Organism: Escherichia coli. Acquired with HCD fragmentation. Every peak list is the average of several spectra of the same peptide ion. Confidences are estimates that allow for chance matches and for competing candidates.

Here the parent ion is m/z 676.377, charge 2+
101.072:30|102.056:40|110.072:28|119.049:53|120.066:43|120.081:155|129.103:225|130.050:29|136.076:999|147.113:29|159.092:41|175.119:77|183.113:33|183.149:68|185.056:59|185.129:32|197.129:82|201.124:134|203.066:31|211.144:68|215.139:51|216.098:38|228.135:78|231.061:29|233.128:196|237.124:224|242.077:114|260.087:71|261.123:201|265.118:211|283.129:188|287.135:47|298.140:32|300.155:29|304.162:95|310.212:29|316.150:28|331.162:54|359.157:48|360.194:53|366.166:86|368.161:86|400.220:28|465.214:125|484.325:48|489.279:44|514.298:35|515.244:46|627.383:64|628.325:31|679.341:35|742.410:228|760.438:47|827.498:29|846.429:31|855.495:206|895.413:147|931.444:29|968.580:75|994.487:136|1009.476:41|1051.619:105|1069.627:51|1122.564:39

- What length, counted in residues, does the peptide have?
  Residues: 12.

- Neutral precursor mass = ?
  Using (m/z − 1.00728) × 2, the mass is 1350.739 Da.

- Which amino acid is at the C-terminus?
  Threonine, i.e. T.

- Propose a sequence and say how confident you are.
  KVSQALDILTYT [0.99]

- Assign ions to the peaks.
  immonium Q 101.072, y1-H2O 102.056, y1 120.066, immonium Y 136.076, internal-AL 185.129, internal-LT-H2O 197.129, b2-NH3 211.144, internal-LT 215.139, internal-SQ 216.098, y2-H2O 265.118, y2 283.129, internal-SQA 287.135, internal-ALD 300.155, y3-H2O 366.166, internal-SQAL 400.220, b5 514.298, b6 627.383, b7 742.410, a8 827.498, b8 855.495, b9 968.580, b10-H2O 1051.619, b10 1069.627

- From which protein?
  Large ribosomal subunit protein uL22 (rplV, P61175), residues 28 to 39.

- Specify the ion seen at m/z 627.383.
  Peak m/z 627.383 -> b6: the first 6 residues (KVSQAL), charge 1+.